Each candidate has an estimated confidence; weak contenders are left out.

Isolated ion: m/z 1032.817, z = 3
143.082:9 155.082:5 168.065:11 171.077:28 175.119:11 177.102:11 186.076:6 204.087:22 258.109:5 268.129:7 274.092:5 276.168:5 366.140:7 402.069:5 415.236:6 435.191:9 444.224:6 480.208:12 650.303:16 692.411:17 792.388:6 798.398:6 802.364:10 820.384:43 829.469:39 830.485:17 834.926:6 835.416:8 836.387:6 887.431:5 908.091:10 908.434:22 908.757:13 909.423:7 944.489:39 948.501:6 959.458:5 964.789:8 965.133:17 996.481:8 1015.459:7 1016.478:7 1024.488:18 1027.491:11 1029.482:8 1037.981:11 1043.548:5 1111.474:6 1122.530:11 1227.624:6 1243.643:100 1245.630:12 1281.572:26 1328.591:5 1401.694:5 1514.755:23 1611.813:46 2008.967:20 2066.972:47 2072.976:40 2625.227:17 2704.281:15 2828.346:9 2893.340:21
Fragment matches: 1243.643: y11 | 1611.813: y15 | 2072.976: y20 | 944.489: y8 | 829.469: y7 | 171.077: int. P(ox)G | 1281.572: b14 | 1514.755: y14 | 908.434: y17 2+ | 2008.967: y20-CH4SO | 1024.488: b11 | 692.411: y6 | 2625.227: y26 | 2704.281: y27-H2O | 480.208: int. PP(ox)GPD | 175.119: y1 | 177.102: a2 | 143.082: int. P(ox)G-CO | 2828.346: y29-CH4SO | 964.789: y29 3+ | 996.481: a11 | 268.129: int. P(ox)GP | 415.236: y7 2+ | 834.926: y16 2+ | 276.168: y2 | 155.082: int. GP | 1401.694: y13 | 1043.548: y9 | 258.109: int. P(ox)GS
Interpretation: GFP(ox)GPP(ox)GPDGLP(ox)GSM(ox)GPP(ox)GTP(ox)SVDHGFLVTR
Certainty: 35%
Alternatives: none close
Neutral mass: 3095.429 Da

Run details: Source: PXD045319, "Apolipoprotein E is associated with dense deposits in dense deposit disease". The material is from Homo sapiens. Protease: trypsin.